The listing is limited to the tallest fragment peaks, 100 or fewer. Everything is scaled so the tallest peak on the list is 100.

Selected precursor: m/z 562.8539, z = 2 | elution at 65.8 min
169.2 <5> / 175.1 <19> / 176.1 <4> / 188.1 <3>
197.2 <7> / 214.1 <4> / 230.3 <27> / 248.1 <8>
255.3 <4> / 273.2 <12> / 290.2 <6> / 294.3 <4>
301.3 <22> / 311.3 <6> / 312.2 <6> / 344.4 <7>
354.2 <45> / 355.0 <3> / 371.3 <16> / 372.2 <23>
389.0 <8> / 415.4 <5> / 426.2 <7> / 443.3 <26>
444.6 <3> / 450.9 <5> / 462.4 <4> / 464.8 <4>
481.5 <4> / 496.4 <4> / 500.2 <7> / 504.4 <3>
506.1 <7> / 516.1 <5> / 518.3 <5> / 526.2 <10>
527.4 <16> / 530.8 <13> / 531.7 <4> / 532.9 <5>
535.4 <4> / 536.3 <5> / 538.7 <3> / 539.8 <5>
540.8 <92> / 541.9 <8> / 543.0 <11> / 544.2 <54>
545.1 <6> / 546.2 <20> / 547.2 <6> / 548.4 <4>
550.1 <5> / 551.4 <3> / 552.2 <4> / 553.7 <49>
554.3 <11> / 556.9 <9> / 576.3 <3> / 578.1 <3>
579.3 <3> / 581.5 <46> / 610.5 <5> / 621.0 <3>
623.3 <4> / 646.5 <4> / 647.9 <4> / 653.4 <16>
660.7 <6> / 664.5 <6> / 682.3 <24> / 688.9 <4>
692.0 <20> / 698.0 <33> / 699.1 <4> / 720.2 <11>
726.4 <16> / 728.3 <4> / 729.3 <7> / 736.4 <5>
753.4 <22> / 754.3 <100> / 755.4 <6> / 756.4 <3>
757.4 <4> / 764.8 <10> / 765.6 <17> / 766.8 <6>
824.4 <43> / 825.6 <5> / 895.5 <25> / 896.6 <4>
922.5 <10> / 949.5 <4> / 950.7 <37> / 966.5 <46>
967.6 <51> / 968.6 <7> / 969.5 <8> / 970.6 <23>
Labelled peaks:
ion	m/z
y1	175.1
y3	371.3
y5	581.5
y6	682.3
y7	753.4
y8	824.4
b1	301.3
b2	372.2
b3	443.3
b4	544.2
b6	754.3
b8	950.7
b2-H2O	354.2
b4-H2O	526.2
b5-H2O	623.3
a1	273.2
a2	344.4
a3	415.4
a8	922.5
precursor-H2O++	553.7
b2-H2O isotope	355.0
b4 isotope	545.1
b6 isotope	755.4
ID: (+229.16)-AAATPLPVR, probability 99%
Modifications: a TMT 6/10/11-plex tag on the N-terminus
Chemical formula: C48[13C]4H90N13[15N]O13
Calculated mass: 1123.6916 Da
Mass error: +1.4 ppm
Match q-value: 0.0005
From protein: Uncharacterized protein (PAPYR_310, A0ABQ8UVD8)
Species: Paratrimastix pyriformis
Observed mass: 1123.693 Da
Residues the ladder does not order: P5-L6, P7-V8

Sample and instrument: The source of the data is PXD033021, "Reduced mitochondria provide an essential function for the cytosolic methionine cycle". The sample was obtained from Paratrimastix pyriformis. Conditions of this sample: material: cells; tmt channels: differential centrifugation subcellular fractions (LOPIT). Cleavage enzyme: trypsin. MS2 spectra: CID, acquired on Orbitrap Fusion. Fragment tolerance: 0.5 m/z.